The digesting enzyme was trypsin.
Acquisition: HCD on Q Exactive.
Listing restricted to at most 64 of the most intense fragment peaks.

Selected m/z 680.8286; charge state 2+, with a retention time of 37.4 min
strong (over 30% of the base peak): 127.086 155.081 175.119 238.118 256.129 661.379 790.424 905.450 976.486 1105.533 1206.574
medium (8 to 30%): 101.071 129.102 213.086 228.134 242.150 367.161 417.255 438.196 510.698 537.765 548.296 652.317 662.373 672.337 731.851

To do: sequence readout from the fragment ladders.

With m/z 680.8286 and charge 2+, the precursor has a neutral mass of 1359.643 Da.

The y-ion series, read from the C-terminus, with a start of 19.018 (water plus a proton):
y1 175.119: +156.101 = R
y ion 417.255: +242.136 = a gap (could be E + L/I, or K + N, in either order)
y ion 548.296: +131.041 = M
y ion 661.379: +113.083 = L/I
y ion 790.424: +129.045 = E
y ion 905.450: +115.026 = D
y ion 976.486: +71.036 = A
y ion 1105.533: +129.047 = E
y ion 1206.574: +101.041 = T
Subtract the last y ion from the whole peptide (MH+): 154.08 = a gap (could be G + P, in either order)

With a proton (1.007) as the starting point, the b ladder from the N-terminus reads:
b2 155.081: +154.074 = a gap (could be G + P, in either order)
b3 256.129: +101.048 = T

Result: [154.074]TEADELM[242.136]R, incomplete where a mass is shown. Read L as L or I.

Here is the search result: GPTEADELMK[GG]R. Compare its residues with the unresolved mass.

154.074 = GP (calculated 154.074)
242.136 = K[GG] (calculated 242.138)
Total: 1359.645 Da calculated, 1359.643 Da from the precursor.

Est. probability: 99%
Peak identities: {"127.086": "a2", "155.081": "b2", "175.119": "y1", "228.134": "a3", "238.118": "b3-H2O", "256.129": "b3", "367.161": "b4-H2O", "417.255": "y2", "438.196": "b5-H2O", "548.296": "y3", "652.317": "y10^2", "661.379": "y4", "790.424": "y5", "905.450": "y6", "976.486": "y7", "1105.533": "y8", "1206.574": "y9"}